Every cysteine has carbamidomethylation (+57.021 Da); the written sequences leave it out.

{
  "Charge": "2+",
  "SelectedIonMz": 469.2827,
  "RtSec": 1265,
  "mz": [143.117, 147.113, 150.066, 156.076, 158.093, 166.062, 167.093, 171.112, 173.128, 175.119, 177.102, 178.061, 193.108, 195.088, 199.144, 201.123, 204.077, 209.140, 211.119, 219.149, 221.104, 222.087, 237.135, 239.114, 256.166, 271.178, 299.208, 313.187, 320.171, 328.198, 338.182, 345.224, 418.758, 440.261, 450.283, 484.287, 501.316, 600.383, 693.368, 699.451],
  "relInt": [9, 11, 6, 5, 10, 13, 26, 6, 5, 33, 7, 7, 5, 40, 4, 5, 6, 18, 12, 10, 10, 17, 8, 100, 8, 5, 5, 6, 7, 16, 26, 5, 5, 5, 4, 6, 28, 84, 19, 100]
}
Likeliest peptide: THVVGVGIR
Assignment confidence: almost certain, 99%
Modifications: none
Elemental formula: C41H72N14O11
Intensity explained: 72%
Bonds covered: 6 of 8
Protein: Ferredoxin--NADP reductase (MMYC01_205425, A0A175W331)
Residues: 293-301
Taxon: Madurella mycetomatis
Neutral mass: 936.551 Da
Termini: one end was not made by the enzyme
Interpreted peaks:
m/z 143.12: int GI-CO
m/z 158.09: y1-NH3
m/z 171.11: int GI
m/z 175.12: y1
m/z 199.14: int VV
m/z 209.14: int HV-CO
m/z 211.12: a2
m/z 221.10: b2-H2O
m/z 237.14: int HV
m/z 239.11: b2
m/z 256.17: int VVG
m/z 271.18: y2-NH3
m/z 313.19: int VGVG
m/z 320.17: b3-H2O
m/z 328.20: y3-NH3
m/z 338.18: b3
m/z 345.22: y3
m/z 418.76: y8++
m/z 484.29: y5-NH3
m/z 501.32: y5
m/z 600.38: y6
m/z 699.45: y7

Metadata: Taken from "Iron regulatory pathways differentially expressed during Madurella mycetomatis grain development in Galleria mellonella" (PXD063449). The specimen is from Madurella mycetomatis. Recorded for this sample: strain: MM55; material: mycelia; treatment: iron limitation; time: 7 days; medium: iron-deplete yeast nitrogen base with glucose and glutamine, pH 6.5; extract: SDS lysate, FASP tryptic digest. Proteins were digested with trypsin. The instrument in this experiment was Q Exactive; ions were fragmented by HCD.